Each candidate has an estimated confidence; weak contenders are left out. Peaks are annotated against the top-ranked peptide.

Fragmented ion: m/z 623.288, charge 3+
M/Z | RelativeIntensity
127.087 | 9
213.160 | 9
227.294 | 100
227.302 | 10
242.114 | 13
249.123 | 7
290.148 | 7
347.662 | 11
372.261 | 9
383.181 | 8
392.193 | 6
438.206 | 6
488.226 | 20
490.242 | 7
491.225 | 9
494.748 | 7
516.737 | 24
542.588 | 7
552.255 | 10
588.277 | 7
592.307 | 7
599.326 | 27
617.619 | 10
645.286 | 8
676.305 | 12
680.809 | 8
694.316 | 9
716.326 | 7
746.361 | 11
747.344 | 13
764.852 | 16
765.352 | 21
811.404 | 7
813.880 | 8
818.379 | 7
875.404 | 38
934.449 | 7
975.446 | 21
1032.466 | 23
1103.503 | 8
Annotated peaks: 372.261 [y3 +PKK] | 975.446 [y8] | 488.226 [y8^2] | 1032.466 [y9 +G] | 516.737 [y9^2] | 1103.503 [y10 +A] | 552.255 [y10^2] | 645.286 [y12^2 +DA] | 680.809 [y13^2 +A] | 716.326 [y14^2 +A] | 764.852 [y15^2 +P] | 542.588 [y16^3 +P] | 694.316 [b8] | 765.352 [b9 +A] | 490.242 [b6-H2O] | 491.225 [b6-NH3] | 676.305 [b8-H2O] | 747.344 [b9-H2O] | 818.379 [b10-H2O] | 875.404 [b11-H2O] | 617.619 [precursor-NH3^3]
Proposed peptide: QGGPPAADAAGPDDM(+15.99)EPKK
Probability: 99%
Mods: oxidation on M15; Molecular formula: C77H122N22O30S; Matched intensity: 52%; Protein: Sarcospan (SSPN, Q14714); Residues: 13-31; Species: Homo sapiens; Observed mass: 1866.842 Da; Residues whose order the peaks leave open: Q1-G3, P12-E16, P17-K19

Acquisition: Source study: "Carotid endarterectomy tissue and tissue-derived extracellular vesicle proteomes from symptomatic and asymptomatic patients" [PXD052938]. Material from Homo sapiens was analysed. Carotid endarterectomy specimens from symptomatic and asymptomatic patients were dissected into the maximally diseased plaque zone and adjacent marginal zones. Extracellular vesicles were isolated from each region and profiled by label-free proteomics alongside a subset of intact tissues. The aim is to see how the plaque vesicle proteome differs by symptom status and tissue region. Digestion protease: trypsin. The instrument in this experiment was Orbitrap Exploris 480; ions were fragmented by HCD.